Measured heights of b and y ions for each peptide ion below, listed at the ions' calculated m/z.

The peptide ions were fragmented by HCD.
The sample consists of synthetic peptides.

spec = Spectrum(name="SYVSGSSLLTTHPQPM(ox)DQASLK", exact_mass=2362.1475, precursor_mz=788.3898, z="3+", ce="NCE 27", mz_array=np.array([147.113,251.103,350.171,418.266,437.203,546.325,565.779,634.309,684.832,735.356,791.898,891.956,905.440,935.472,963.983,1007.499,1033.498,1057.033,1130.551,1267.610]), intensity_array=np.array([7,20,4,5,10,10,5,6,4,19,29,38,12,26,88,100,5,6,22,5]), ion=["y1","b2","b3","y4","b4","y5","y10 2+","y11 2+","y12 2+","y13 2+","y14 2+","y16 2+","y8","y17 2+","y18 2+","y19 2+","y9","y20 2+","y10","y11"])

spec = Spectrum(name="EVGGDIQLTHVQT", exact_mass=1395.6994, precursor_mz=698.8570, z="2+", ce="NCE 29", mz_array=np.array([120.066,229.118,248.124,286.140,343.161,347.193,458.188,470.267,484.251,525.764,571.272,584.801,585.299,634.336,639.328,698.383,812.415,826.442,939.526,1050.521,1054.553,1111.574,1149.590,1168.596,1267.664]), intensity_array=np.array([10,50,13,7,16,9,12,6,45,3,10,4,56,3,4,70,3,57,33,12,12,14,9,100,2]), ion=["y1","b2","y2","b3","b4","y3","b5","y8 2+","y4","b10 2+","b6","y11 2+","y5","y12 2+","b12 2+","y6","b8","y7","y8","b10","y9","y10","b11","y11","y12"])

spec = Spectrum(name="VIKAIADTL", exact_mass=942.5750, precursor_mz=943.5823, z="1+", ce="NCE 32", mz_array=np.array([213.160,341.255,348.177,412.292,419.214,525.376,532.298,596.413,603.335,711.440,731.430,812.488]), intensity_array=np.array([13,17,4,100,3,35,3,21,3,19,28,16]), ion=["b2","b3","y3","b4","y4","b5","y5","b6","y6","b7","y7","b8"])

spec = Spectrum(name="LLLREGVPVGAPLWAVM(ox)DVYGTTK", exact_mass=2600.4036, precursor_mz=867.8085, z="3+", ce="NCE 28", mz_array=np.array([147.113,227.175,248.160,349.208,391.250,406.230,439.777,465.715,489.311,496.361,515.250,517.821,550.768,553.340,569.293,601.866,643.808,658.408,668.361,748.876,751.448,781.493,783.388,784.395,786.967,836.501,878.546,910.019,910.966,930.424,977.614,1017.066,1029.492,1034.636,1098.598,1100.529,1105.673,1286.609,1315.810,1399.693,1496.745,1501.889,1572.926,1624.804]), intensity_array=np.array([4,3,8,5,2,20,8,2,2,2,9,18,2,26,20,16,26,9,11,66,21,51,19,8,23,4,2,2,7,31,14,2,36,12,1,46,100,32,25,5,18,4,2,2]), ion=["y1","b2","y2","y3","b7 2+","y4","b8 2+","y8 2+","b9 2+","b4","y9 2+","b10 2+","y10 2+","b11 2+","y5","b12 2+","y11 2+","b13 2+","y6","y13 2+","b14 2+","b7","y7","y14 2+","b15 2+","b16 2+","b8","b17 2+","y17 2+","y8","b9","b19 2+","y9","b10","b20 2+","y10","b11","y11","b13","y12","y13","b14","b15","y15"])

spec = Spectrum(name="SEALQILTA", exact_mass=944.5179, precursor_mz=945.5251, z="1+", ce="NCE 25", mz_array=np.array([191.103,217.082,288.119,304.187,401.203,417.271,529.262,545.329,642.346,658.413,729.451,755.430,856.477]), intensity_array=np.array([2,3,23,1,27,2,55,10,100,3,1,46,26]), ion=["y2","b2","b3","y3","b4","y4","b5","y5","b6","y6","y7","b7","b8"])

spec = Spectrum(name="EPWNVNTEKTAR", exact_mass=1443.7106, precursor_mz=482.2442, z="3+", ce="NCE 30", mz_array=np.array([175.119,227.103,238.153,246.156,302.674,347.204,353.198,410.220,459.754,475.299,516.775,604.341,609.815,658.341,705.389,819.432,918.500,1032.543]), intensity_array=np.array([7,1,3,7,1,26,14,60,62,24,100,21,63,3,22,39,14,6]), ion=["y1","b2","y4 2+","y2","y5 2+","y3","y6 2+","y7 2+","y8 2+","y4","y9 2+","y5","y10 2+","y11 2+","y6","y7","y8","y9"])